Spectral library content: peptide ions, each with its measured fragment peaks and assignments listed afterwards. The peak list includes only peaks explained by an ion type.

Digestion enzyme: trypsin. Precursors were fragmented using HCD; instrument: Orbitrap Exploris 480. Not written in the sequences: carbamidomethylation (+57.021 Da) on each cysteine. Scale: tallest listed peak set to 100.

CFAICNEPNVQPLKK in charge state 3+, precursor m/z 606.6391
120.080	39	Imm-F
129.102	100	y1-H2O
130.086	24	y1-NH3
133.042	74	a1
147.112	47	y1
157.133	40	internal-AI-CO
185.129	22	internal-AI
212.102	28	internal-PN
228.134	20	internal-VQ
275.080	28	internal-CN
275.206	26	y2
280.110	97	a2
308.105	41	b2
339.239	20	internal-PLK
379.141	96	b3
404.120	22	internal-CNE
462.285	25	y8^2+
485.344	70	y4
492.223	25	b4
826.518	18	y7
923.563	94	y8
Est. probability: 99%

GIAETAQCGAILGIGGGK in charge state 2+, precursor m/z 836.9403
129.101	60	y1-H2O
130.086	17	y1-NH3
143.117	65	a2
147.112	33	y1
171.112	65	b2
185.127	18	internal-IA
201.086	42	internal-AE
204.133	19	y2
242.149	59	b3
261.154	21	y3
284.121	17	internal-AET-H2O
302.133	20	internal-AET
318.175	100	y4
431.261	19	y5
488.280	92	y6
601.364	64	y7
714.452	27	y8
842.504	58	y10
1002.533	75	y11
1113.563	37	y12-NH3
1130.583	42	y12
1201.626	48	y13
1302.674	35	y14
Est. probability: 99%

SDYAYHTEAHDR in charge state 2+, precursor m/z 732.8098
110.071	45	Imm-H
136.076	100	Imm-Y
175.119	93	y1
290.147	21	y2
366.130	60	b3
433.200	44	y7^2+
437.163	37	b4
631.781	29	y10^2+
728.332	75	y6
865.392	88	y7
1028.459	50	y8
Est. probability: 99%